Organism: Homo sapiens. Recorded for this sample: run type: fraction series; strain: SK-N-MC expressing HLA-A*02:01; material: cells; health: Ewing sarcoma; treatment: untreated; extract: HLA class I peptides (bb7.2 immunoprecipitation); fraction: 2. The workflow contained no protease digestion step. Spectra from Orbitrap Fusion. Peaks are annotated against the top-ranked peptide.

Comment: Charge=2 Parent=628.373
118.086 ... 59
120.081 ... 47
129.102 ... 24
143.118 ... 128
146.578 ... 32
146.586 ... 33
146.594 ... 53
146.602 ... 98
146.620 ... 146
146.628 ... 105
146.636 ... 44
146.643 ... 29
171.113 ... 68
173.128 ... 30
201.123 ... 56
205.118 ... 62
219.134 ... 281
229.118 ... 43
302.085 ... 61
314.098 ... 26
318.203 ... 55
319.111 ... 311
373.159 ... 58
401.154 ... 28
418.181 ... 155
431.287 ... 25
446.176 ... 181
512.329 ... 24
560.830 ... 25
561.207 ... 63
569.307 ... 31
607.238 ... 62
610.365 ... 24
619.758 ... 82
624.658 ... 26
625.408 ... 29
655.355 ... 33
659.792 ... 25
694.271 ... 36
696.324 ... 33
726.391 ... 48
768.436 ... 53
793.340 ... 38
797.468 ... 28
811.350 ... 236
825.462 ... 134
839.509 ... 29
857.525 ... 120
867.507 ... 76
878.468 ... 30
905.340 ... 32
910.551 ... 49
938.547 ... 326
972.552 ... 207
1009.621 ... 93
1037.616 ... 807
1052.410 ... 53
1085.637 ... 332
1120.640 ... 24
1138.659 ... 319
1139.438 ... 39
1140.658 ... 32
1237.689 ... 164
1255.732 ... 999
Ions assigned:
* 118.086 = y(1) +V
* 219.134 = y(2) +T
* 318.203 = y(3) +V
* 431.287 = y(4) +L
* 857.525 = y(8)
* 972.552 = y(9) +D
* 1085.637 = y(10) +I
* 171.113 = b(2) +AV
* 726.391 = b(7)
* 825.462 = b(8) +V
* 938.547 = b(9) +L
* 1037.616 = b(10) +V
* 1138.659 = b(11) +T
* 201.123 = y(2)-18
* 839.509 = y(8)-18
* 1120.640 = b(11)-18
* 560.830 = b(11)-18^2
* 143.118 = a(2)
* 797.468 = a(8)
* 910.551 = a(9)
* 1009.621 = a(10)
* 229.118 = ID internal
Candidate sequences: {"AVIDGNRVLVTV": "very high"}
Elemental formula: C55H98N16O17
Explained intensity: 47%
Bond coverage: 8 of 11
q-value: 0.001
Species: Homo sapiens